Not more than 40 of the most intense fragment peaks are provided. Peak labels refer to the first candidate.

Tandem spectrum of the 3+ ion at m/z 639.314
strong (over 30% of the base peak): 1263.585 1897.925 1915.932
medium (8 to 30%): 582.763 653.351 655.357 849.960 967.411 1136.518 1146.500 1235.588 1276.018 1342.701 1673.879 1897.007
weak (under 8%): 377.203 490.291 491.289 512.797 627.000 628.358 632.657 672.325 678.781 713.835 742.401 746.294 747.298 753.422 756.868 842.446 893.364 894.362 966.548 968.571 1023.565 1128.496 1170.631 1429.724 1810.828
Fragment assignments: 377.20 y3 | 490.29 y4 | 582.76 b10^2 | 653.35 y5 | 713.84 b12^2 | 746.29 b7 | 893.36 b8 | 894.36 b8 isotope | 966.55 y7 | 1023.57 y8 | 1146.50 b10-H2O | 1170.63 y9 | 1235.59 a11 | 1263.59 b11 | 1342.70 y11 | 1429.72 y12 | 1915.93 p
Rank 1: DKDQSDGFGK(+86.04)VYITEK (90%)
PTMs: hydroxyisobutyrylation on K10 | Chemical formula: C84H130N20O31 | From protein: Scinderin (Scin, Q60604) | Residues: 349-364 | Taxon: Mus musculus | Precursor neutral mass: 1914.920 Da | Residues whose order the peaks leave open: D1-Q4, D6-G7, T14-K16

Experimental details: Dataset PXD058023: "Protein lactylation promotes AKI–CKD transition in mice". The material is from Mus musculus. Conditions of this sample: material: kidney. The proteins had been digested by trypsin. Spectrometer: timsTOF Pro. Fragment m/z values are singly charged equivalents where a charge could be assigned, and as recorded otherwise.